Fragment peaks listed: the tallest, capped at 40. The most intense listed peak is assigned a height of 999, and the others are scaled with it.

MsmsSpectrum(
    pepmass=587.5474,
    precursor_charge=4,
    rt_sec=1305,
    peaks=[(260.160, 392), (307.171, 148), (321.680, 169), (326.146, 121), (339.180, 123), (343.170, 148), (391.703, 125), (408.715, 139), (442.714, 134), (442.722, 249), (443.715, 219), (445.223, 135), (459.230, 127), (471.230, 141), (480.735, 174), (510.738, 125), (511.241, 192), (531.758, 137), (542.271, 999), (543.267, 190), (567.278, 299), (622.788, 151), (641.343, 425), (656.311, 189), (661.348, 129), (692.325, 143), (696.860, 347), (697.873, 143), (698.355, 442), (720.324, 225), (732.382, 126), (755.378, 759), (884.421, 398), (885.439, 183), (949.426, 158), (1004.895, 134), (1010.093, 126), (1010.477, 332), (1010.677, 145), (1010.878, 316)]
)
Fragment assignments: 260.160 y2+, 661.348 y12++, 696.860 y13++, 732.382 y14++, 542.271 b5+, 641.343 b6+, 698.355 b7+, 755.378 b8+, 884.421 b9+, 442.714 b9++, 339.180 b3-NH3+, 471.230 int QRAD
Top hit: AQRADVGGEAAGTAINHSHMLLQ (0.90)
Theoretical neutral mass: 2346.1499 Da
Bond coverage: 8 of 22
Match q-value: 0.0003
From protein: BTB/POZ domain-containing protein 17 (Btbd17, Q9DB72)
Residues: 29-51
Precursor neutral mass: 2346.160 Da
Order taken from the database: A1-D5, G12-L21, L22-Q23

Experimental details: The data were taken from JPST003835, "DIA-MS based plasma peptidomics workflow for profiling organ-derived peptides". Material from Mus musculus was analysed. The experiment did not involve protease digestion of the sample. MS/MS acquired on timsTOF HT.